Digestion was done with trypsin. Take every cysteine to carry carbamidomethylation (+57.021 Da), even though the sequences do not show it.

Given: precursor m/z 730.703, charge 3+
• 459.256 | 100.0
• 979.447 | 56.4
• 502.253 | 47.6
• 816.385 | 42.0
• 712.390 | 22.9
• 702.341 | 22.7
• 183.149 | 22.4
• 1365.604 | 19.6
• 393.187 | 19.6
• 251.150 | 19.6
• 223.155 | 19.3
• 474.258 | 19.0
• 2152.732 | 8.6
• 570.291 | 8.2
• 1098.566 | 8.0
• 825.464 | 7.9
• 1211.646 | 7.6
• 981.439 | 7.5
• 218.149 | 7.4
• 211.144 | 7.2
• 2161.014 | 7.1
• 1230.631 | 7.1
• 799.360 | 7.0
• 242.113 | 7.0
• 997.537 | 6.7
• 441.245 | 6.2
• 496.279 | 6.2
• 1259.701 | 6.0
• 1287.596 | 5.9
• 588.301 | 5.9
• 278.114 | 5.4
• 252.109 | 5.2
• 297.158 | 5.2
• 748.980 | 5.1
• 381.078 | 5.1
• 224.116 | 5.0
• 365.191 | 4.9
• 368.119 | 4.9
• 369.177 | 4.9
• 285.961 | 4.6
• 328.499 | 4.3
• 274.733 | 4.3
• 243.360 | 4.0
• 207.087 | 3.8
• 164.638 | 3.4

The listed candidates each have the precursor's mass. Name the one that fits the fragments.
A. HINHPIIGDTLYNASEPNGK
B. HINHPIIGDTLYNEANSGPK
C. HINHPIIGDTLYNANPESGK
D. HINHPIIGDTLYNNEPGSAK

D; HINHPIIGDTLYNNEPGSAK.

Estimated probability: 99%
Fragment annotation: y2 +AK at 218.15, y5 +PGS at 459.26, y6 +E at 588.30, y7 +N at 702.34, y8 +N at 816.39, y9 +Y at 979.45, y13 at 1365.60, b2 +HI at 251.15, b3 +N at 365.19, b4 +H at 502.25, b6 +PI at 712.39, b7 +I at 825.46, b9 +GD at 997.54, b10 +T at 1098.57, b11 +L at 1211.65, y5-H2O at 441.25, y6-H2O at 570.29, y8-NH3 at 799.36, a2 at 223.16, a4 at 474.26, int. PI-CO at 183.15, int. PI at 211.14, int. NH-CO at 224.12, int. PGS at 242.11, int. NH at 252.11, int. YN at 278.11, int. PIIGD at 496.28